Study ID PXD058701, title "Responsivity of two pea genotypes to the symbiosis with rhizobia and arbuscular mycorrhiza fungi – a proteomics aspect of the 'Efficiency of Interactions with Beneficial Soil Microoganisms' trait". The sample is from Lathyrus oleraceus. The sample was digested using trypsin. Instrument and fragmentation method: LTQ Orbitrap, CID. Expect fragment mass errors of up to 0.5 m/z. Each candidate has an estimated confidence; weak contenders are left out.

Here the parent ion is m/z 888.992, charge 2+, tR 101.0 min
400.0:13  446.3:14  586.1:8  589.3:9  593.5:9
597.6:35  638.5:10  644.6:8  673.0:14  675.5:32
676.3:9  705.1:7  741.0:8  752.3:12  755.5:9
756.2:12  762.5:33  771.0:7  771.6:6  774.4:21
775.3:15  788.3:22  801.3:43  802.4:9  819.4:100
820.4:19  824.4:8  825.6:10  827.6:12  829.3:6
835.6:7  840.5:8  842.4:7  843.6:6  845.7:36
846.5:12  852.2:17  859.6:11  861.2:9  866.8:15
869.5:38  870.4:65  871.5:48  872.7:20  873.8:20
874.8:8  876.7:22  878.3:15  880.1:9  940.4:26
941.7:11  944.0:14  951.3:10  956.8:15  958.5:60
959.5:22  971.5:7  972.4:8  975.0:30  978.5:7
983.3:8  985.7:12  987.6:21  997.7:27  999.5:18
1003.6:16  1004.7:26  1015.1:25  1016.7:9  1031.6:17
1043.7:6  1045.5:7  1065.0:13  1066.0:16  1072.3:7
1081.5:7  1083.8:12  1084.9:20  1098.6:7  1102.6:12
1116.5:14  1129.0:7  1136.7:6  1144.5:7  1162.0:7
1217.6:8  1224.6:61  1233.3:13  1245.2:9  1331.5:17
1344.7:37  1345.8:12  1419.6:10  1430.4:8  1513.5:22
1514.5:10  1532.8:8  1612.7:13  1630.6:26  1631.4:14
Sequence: VAFETIILAGSDGGSIVK
Certainty: 90%
Modifications: none
Bonds covered: 7 of 17
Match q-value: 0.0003
Observed mass: 1775.969 Da
Order not shown by the fragments: V1-I6, L8-A9, S15-K18
Peak identities: 446.3 y4, 675.5 y7, 676.3 y7 iso1, 762.5 y8, 774.4 b7, 819.4 y9, 820.4 y9 iso1, 869.5 b8-H2O, 880.1 precursor-H2O^2, 940.4 b9-H2O, 958.5 b9, 959.5 b9 iso1, 1003.6 y11, 1098.6 y12-H2O, 1102.6 b11, 1116.5 y12, 1217.6 b12, 1331.5 b14, 1612.7 b17-H2O